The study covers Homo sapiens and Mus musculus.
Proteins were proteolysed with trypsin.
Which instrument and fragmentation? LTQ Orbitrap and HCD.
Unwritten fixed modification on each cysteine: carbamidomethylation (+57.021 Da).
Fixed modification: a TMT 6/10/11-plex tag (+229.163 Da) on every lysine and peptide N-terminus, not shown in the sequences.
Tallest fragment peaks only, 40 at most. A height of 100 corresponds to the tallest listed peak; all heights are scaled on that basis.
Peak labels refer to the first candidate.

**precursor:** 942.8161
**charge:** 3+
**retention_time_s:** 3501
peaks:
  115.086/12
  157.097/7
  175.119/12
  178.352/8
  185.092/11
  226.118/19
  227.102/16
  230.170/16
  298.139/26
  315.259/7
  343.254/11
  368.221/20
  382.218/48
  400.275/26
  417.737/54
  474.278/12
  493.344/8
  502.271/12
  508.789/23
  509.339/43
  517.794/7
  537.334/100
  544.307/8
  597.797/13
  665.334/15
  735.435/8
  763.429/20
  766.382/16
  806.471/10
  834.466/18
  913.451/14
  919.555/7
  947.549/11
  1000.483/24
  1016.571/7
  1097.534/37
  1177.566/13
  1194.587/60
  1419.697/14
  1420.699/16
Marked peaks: {"537.334": "b3", "1194.587": "y10", "417.737": "b6^2", "382.218": "b5^2", "509.339": "a3", "1097.534": "y9", "298.139": "internal PEA", "400.275": "b2", "1000.483": "y8", "508.789": "b8-H2O^2", "763.429": "b5", "226.118": "internal PQ", "834.466": "b6", "766.382": "y6", "230.170": "whole tag", "227.102": "internal PE", "1420.699": "y12 iso1", "665.334": "y5", "913.451": "y7", "1419.697": "y12", "1177.566": "y10-NH3", "597.797": "y10^2", "502.271": "y4", "175.119": "y1", "474.278": "b7^2", "947.549": "b7", "185.092": "internal SP", "343.254": "b1", "806.471": "a6", "544.307": "b9-H2O^2", "735.435": "a5", "315.259": "a1", "1016.571": "b8-H2O", "517.794": "b8^2", "157.097": "internal SP-CO", "919.555": "a7"}
Best match: LGHPEALSAGTGSPQPPSFTYAQQR (0.99)
Formula: C122[13C]4H193N34[15N]O39
Calculated monoisotopic mass: 2825.4299 Da
Precursor error: -1.2 ppm
Explained intensity: 94%
Bond coverage: 16 of 24
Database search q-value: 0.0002
Taxon: Homo sapiens
Order not fixed by the main ion series: P4-E5, A9-S13, P14-Q15, A22-Q24